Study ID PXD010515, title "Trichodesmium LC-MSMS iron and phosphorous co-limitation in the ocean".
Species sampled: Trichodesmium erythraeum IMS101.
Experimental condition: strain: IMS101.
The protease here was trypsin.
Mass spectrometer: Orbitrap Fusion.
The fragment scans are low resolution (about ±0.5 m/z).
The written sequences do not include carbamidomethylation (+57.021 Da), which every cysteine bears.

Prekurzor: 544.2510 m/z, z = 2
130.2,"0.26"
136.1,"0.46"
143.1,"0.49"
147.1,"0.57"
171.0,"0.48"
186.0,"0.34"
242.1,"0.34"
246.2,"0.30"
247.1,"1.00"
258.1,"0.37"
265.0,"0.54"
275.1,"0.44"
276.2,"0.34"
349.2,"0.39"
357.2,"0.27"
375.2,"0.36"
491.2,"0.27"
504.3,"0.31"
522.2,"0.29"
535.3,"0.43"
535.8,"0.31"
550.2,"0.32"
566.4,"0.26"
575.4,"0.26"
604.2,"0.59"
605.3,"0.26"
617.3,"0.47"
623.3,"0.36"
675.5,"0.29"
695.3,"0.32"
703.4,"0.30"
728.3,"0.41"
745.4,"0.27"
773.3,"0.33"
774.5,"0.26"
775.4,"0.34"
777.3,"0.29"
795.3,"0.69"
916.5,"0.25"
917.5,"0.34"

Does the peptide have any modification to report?
No.

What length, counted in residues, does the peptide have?
Peptide length = 9 residues.

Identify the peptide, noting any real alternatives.
EYGDTFEVK (near certain, 99%)

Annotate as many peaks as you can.
795.3 y7
147.1 y1
265.0 a2
136.1 immonium Y
275.1 b2-18
535.3 parent-18^2
623.3 y5
375.2 y3
246.2 y2
522.2 y4
777.3 y7-18
357.2 y3-18
566.4 b5

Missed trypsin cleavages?
No missed cleavages.